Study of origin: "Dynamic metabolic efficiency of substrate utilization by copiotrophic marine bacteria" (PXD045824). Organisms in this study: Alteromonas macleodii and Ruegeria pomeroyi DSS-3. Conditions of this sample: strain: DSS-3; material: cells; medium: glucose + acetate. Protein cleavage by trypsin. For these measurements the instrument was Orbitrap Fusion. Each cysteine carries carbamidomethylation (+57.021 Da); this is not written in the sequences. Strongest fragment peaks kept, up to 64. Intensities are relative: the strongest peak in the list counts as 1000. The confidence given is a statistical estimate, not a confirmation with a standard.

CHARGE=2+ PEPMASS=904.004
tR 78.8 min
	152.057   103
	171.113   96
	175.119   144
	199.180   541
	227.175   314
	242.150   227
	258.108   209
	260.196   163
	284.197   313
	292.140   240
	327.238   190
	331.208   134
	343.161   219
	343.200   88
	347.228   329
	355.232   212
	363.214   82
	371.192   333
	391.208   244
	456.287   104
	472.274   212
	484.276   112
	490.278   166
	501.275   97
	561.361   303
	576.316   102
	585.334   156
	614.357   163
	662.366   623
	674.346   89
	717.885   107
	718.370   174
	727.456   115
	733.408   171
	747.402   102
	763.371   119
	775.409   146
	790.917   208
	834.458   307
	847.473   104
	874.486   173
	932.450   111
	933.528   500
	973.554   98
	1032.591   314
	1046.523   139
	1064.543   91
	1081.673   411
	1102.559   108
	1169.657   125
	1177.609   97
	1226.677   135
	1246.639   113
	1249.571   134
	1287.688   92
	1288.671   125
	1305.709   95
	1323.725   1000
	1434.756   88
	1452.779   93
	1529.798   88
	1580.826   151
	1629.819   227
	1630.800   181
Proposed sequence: LIGAEPGHVVTGDTLSIK (0.99)
Calculated monoisotopic mass: 1805.9887 Da
Intensity explained: 71%
Cleavages seen: 14 of 17
From protein: Kynureninase (kynU, Q5LPM4)
Protein positions: 75-92
Organism: Ruegeria pomeroyi
Precursor neutral mass: 1805.993 Da
Residues whose order the peaks leave open: G12-D13, I17-K18
Assignments: y2+ +IK (260.20) | y3+ +S (347.23) | y5+ +TL (561.36) | y7+ +GD (733.41) | y8+ +T (834.46) | y9+ +V (933.53) | y10+ +V (1032.59) | y11+ +H (1169.66) | y11++ (585.33) | y12+ +G (1226.68) | y13+ +P (1323.73) | y13++ (662.37) | y14+ +E (1452.78) | y16+ +GA (1580.83) | y16++ (790.92) | b2+ +LI (227.18) | b3+ +G (284.20) | b4+ +A (355.23) | b5+ +E (484.28) | b8+ +PGH (775.41) | b9+ +V (874.49) | b10+ +V (973.55) | b13+ +TGD (1246.64) | b14++ +T (674.35) | y13-H2O+ (1305.71) | y14-H2O+ (1434.76) | y14-H2O++ (717.89) | y14-NH3++ (718.37) | b16-H2O+ (1529.80) | a2+ (199.18) | a4+ (327.24) | IG internal (171.11) | IGA internal (242.15) | GAE internal (258.11) | PGH internal (292.14) | IGAE internal (371.19) | PGHV internal (391.21) | PGHVV internal (490.28)